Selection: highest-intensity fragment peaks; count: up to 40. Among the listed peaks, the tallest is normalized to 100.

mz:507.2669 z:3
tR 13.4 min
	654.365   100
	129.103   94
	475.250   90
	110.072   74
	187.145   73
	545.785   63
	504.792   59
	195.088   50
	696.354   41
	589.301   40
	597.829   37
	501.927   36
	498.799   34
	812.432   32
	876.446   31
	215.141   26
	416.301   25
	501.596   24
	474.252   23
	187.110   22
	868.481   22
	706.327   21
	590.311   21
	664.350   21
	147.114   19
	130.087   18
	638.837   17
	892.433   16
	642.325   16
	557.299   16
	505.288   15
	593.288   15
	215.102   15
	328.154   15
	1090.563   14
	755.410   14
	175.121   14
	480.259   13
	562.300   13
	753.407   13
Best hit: KDVSPSIIRDM(+15.99)DK (prob. 99%)
Mods: oxidation on M11 | Molecular formula: C63H110N18O23S | Calculated mass: 1518.7712 Da | Matched intensity: 34% | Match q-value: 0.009 | Stretches of unproven order: P5-R9, D10-D12
Fragment annotation:
147.114  y1+
1090.563  y9+
545.785  y9++
589.301  y10++
638.837  y11++
696.354  y12++
498.799  b9++
129.103  y1-H2O+
130.087  y1-NH3+
557.299  y10-CH4SO++
664.350  y12-CH4SO++
501.596  p-NH3+++
501.927  p-NH3+++ M+1

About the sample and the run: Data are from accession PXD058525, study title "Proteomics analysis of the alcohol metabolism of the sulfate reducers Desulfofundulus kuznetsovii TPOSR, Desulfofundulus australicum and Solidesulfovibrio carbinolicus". Recorded for this sample: material: cells; genotype: wild type; treatment: electron donor: methanol; dose: 20 mM; medium: sulfate basal medium with cobalt and vitamin B12; time: mid-exponential phase. Proteolysis was carried out with trypsin. Fragmentation was carried out by HCD, with Orbitrap Exploris 480 as the instrument.